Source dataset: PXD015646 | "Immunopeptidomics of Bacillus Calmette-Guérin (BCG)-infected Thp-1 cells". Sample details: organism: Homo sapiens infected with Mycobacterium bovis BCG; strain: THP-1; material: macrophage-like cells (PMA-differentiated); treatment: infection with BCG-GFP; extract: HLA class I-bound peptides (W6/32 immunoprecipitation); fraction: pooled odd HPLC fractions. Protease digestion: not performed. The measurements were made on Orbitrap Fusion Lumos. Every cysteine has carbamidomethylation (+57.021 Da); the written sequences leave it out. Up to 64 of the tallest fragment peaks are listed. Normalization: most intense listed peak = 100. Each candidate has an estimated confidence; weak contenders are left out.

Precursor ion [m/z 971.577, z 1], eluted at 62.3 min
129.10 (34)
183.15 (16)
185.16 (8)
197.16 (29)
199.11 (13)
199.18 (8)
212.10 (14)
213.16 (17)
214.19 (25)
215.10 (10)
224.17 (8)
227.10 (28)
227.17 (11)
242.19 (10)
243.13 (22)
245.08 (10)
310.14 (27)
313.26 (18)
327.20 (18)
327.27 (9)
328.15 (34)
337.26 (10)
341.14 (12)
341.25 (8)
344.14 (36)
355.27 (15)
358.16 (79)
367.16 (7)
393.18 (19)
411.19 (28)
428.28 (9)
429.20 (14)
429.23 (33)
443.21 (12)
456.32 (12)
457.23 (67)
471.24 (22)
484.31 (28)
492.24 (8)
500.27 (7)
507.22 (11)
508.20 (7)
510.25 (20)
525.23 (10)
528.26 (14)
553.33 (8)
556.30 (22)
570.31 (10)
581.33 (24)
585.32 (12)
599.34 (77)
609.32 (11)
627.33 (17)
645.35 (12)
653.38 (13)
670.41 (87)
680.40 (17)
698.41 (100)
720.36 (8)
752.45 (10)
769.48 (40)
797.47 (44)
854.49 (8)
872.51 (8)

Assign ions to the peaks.
* 242.19 = b2+ +KI
* 355.27 = b3+ +L
* 484.31 = b4+ +E
* 599.34 = b5+ +D
* 698.41 = b6+ +V
* 797.47 = b7+ +V
* 854.49 = b8+ +G
* 581.33 = b5-H2O+
* 680.40 = b6-H2O+
* 214.19 = a2+
* 327.27 = a3+
* 456.32 = a4+
* 670.41 = a6+
* 769.48 = a7+
* 344.14 = EDV internal
* 358.16 = LED internal
* 443.21 = EDVV internal
* 457.23 = LEDV internal
* 471.24 = ILED internal

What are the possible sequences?
1. KILEDVVGV [confident]

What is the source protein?
Targeting protein for Xklp2 (TPX2, Q9ULW0, Homo sapiens), residues 465 to 473.

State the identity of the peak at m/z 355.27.
You are looking at b3+ at m/z 355.27, which corresponds to the first 3 residues (KIL), charge 1+.